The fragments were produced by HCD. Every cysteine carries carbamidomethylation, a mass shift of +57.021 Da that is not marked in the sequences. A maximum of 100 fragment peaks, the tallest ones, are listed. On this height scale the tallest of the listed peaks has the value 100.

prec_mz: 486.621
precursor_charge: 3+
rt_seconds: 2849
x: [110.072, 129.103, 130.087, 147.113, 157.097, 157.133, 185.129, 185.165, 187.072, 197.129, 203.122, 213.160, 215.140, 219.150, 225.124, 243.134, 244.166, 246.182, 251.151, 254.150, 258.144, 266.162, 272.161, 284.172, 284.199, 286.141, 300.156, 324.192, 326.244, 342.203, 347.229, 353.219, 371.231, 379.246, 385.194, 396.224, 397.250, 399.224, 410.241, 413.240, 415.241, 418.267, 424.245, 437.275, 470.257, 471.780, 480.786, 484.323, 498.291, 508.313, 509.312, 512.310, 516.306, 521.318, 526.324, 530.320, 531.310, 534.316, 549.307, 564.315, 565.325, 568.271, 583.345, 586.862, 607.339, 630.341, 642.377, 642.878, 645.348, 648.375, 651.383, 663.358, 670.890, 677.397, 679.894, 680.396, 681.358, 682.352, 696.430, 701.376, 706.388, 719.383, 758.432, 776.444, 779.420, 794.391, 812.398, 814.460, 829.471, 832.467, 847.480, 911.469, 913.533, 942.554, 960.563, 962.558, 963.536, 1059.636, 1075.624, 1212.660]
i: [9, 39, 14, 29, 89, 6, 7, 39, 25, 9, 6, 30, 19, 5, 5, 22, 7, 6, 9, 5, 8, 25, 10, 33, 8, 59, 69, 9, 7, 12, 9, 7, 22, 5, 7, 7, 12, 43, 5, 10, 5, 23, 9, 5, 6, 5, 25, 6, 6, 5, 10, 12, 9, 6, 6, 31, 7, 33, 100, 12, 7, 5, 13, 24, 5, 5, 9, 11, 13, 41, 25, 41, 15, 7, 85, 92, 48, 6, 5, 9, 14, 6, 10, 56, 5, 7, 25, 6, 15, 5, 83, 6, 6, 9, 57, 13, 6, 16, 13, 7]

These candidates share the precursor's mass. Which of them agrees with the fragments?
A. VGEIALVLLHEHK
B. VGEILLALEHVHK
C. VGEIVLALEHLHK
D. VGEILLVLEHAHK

Candidate C: VGEIVLALEHLHK.

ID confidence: 0.99
Peak identities: y1 (147.113), y2 (284.172), y4 (534.316), y5 (663.358), y6 (776.444), y7 (847.480), y7(2+) (424.245), y8 (960.563), y8(2+) (480.786), y9 (1059.636), y9(2+) (530.320), y10(2+) (586.862), y11(2+) (651.383), y12(2+) (679.894), b2 (157.097), b3 (286.141), b4 (399.224), b5 (498.291), b10(2+) (531.310), y1-NH3 (130.087), y2-H2O (266.162), y3-H2O (379.246), y4-H2O (516.306), y5-H2O (645.348), y6-H2O (758.432), y7-H2O (829.471), y7-H2O(2+) (415.241), y8-H2O (942.554), y8-H2O(2+) (471.780), y9-H2O(2+) (521.318), y11-H2O(2+) (642.377), y12-H2O(2+) (670.890), a2 (129.103), a3 (258.144), a4 (371.231), internal-LA-CO (157.133), internal-LA (185.129), internal-IV-CO (185.165), internal-GE (187.072), internal-IV (213.160), internal-EI-CO (215.140), internal-EI-H2O (225.124), internal-EI (243.134), internal-HL (251.151), internal-VLA (284.199), internal-GEI (300.156), internal-EIV-H2O (324.192), internal-IVL (326.244), internal-EIV (342.203), imm H (110.072), y11-H2O(2+) iso1 (642.878), y12(2+) iso1 (680.396)